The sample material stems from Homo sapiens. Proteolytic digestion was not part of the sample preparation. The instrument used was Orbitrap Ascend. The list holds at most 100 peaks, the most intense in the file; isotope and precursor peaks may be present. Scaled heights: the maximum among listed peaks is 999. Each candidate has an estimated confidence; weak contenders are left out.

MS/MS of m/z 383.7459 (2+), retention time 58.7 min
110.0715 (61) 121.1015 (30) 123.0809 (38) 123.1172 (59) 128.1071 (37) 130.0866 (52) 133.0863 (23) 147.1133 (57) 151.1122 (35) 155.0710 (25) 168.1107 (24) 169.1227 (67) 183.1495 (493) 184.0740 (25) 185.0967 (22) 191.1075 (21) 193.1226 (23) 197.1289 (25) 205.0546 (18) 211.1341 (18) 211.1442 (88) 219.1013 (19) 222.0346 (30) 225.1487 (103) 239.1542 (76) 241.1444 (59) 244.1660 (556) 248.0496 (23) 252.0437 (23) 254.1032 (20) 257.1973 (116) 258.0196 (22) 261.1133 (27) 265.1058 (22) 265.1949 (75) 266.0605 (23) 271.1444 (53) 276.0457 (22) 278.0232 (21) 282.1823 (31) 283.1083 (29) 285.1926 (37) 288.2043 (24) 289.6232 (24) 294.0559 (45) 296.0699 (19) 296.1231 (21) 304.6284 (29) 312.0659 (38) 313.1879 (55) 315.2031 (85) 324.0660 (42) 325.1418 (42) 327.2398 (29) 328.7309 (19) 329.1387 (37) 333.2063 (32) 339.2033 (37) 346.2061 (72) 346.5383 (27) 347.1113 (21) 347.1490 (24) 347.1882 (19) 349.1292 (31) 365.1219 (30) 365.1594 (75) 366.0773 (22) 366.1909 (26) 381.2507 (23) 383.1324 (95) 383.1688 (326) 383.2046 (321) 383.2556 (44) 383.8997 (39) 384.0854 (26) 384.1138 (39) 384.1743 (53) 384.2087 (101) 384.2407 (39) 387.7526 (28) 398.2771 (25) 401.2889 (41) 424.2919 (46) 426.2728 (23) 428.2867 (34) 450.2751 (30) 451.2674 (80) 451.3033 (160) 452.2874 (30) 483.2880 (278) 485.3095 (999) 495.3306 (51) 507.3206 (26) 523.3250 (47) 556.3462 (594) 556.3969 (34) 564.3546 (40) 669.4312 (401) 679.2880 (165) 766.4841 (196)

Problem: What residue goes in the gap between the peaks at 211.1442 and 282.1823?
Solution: A residue mass of 71.0371, that of alanine (A), matches the observed gap of 71.0381.

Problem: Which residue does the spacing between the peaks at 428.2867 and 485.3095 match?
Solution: The residue matching the gap of 57.0228 is glycine (G), residue mass 57.0215.

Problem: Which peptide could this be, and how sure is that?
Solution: PLAGLAPK
P(correct): 0.99

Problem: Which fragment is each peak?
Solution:
mz,ion
130.0866,y1-NH3
147.1133,y1
183.1495,a2
211.1442,b2
244.1660,y2
282.1823,b3
313.1879,int. AGLA
315.2031,y3
339.2033,b4
424.2919,a5
428.2867,y4
452.2874,b5
485.3095,y5
495.3306,a6
523.3250,b6
556.3462,y6
669.4312,y7
766.4841,precursor

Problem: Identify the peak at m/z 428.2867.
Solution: m/z: 428.2867 | Ion: y4 | Description: the last 4 residues (LAPK), charge 1+

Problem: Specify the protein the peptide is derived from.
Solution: Bromodomain adjacent to zinc finger domain protein 2A (BAZ2A, Q9UIF9), residues 1378 to 1385.

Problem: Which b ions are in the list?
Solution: b2, b3, b4, b5 and b6.

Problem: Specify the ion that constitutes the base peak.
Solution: m/z 485.3095 is y5: the last 5 residues (GLAPK), charge 1+.